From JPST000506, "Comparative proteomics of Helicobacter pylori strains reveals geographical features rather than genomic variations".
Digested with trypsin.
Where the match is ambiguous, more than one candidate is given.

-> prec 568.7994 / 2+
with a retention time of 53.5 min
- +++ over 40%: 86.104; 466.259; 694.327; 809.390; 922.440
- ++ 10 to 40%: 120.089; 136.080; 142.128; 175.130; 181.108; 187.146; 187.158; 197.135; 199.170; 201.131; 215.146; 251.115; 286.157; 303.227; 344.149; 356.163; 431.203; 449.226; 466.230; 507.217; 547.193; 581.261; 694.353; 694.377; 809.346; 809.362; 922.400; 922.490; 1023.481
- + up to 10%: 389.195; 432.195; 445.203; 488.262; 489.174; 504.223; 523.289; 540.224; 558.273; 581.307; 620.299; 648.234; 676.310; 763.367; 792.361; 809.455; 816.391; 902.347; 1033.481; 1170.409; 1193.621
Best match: LTIDLDYQR (0.99)
Matched intensity: 32% | Observed mass: 1135.584 Da
Marked peaks:
466.230  y3
581.261  y4
694.353  y5
809.390  y6
922.440  y7
1023.481  y8
215.146  b2
286.157  y2-NH3
449.226  y3-NH3
676.310  y5-H2O
792.361  y6-NH3
197.135  b2-H2O
816.391  b7-H2O
187.146  a2